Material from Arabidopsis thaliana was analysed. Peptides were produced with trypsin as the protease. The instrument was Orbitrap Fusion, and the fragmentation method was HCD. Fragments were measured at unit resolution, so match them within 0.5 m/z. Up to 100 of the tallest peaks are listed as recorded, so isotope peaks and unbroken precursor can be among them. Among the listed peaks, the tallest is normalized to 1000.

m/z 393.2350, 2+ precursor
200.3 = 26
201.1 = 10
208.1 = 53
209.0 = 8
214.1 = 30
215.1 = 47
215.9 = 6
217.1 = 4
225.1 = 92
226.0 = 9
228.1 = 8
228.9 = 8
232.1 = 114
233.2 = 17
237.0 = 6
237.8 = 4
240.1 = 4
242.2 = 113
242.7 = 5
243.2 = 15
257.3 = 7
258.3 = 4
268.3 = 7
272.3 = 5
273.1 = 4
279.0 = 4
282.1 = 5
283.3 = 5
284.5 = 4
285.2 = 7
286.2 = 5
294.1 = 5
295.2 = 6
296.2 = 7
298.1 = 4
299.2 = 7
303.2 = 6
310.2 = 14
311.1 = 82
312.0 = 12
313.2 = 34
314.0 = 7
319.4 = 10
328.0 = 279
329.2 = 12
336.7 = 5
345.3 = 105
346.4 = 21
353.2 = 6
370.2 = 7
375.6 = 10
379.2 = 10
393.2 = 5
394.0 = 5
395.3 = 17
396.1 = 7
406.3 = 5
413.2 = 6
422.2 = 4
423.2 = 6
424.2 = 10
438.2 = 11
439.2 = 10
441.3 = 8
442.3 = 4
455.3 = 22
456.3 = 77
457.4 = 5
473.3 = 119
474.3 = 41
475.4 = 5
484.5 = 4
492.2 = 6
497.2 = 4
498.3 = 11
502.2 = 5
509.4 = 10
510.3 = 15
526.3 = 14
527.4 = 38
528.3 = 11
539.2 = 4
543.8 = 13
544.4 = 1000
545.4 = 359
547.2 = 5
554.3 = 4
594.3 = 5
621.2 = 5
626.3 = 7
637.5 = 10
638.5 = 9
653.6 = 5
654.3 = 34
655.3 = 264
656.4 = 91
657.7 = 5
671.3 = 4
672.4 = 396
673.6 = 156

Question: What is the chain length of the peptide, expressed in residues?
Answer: Peptide length = 7 residues.

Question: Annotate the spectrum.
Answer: 232.1 is y2+ +GR | 345.3 is y3+ +L | 473.3 is y4+ +Q | 544.4 is y5+ +A | 672.4 is y6+ +Q | 242.2 is b2+ +IQ | 313.2 is b3+ +A | 215.1 is y2-NH3+ | 455.3 is y4-H2O+ | 456.3 is y4-NH3+ | 527.4 is y5-NH3+ | 655.3 is y6-NH3+ | 225.1 is b2-NH3+ | 457.4 is y4-NH3+ M+1 | 474.3 is y4+ M+1 | 528.3 is y5-NH3+ M+1 | 545.4 is y5+ M+1 | 656.4 is y6-NH3+ M+1 | 673.6 is y6+ M+1

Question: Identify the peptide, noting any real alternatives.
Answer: IQAQLGR [secure, 99%]

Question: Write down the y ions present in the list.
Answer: y2, y3, y4, y5 and y6.